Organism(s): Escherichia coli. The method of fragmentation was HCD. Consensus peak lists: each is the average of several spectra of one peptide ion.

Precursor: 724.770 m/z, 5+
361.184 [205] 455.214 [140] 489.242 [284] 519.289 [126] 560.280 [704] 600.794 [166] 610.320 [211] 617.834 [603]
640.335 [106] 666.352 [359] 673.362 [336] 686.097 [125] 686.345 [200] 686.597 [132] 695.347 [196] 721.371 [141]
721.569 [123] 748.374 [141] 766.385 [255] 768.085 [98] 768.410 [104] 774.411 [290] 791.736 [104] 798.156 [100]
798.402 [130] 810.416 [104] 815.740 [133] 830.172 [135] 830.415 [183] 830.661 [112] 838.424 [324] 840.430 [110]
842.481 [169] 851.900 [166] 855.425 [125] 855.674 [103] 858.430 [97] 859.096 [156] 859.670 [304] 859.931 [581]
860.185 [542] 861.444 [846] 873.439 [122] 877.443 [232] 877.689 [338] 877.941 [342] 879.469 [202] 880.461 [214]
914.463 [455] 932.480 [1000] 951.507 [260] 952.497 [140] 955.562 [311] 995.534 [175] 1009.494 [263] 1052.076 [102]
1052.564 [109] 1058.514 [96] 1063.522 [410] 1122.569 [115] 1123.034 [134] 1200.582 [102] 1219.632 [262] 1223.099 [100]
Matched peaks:
y3: 361.18
y4: 489.24
y5: 560.28
y6: 673.36
y7: 774.41
y8: 861.44
y9: 932.48
y10: 1063.52
y11: 1200.58
y11++: 600.79
y15++: 851.90
y19++: 1058.51
y20++: 1123.03
y22++: 1223.10
y23+++: 858.43
y25+++: 914.46
b7: 766.39
b8: 879.47
b7-H2O: 748.37
p-NH3^5: 721.37
p-NH3^5 isotope: 721.57
b8 isotope: 880.46
Peptide candidates:
1. LATQQSHIPAKTVEDAVKEMLEHMASTLAQGER, probability 0.99
Molecular formula: C153H255N45O52S2
Protein: Integration host factor subunit beta (ihfB, P0A6Y1)
Protein positions: 10-42
Organism: Escherichia coli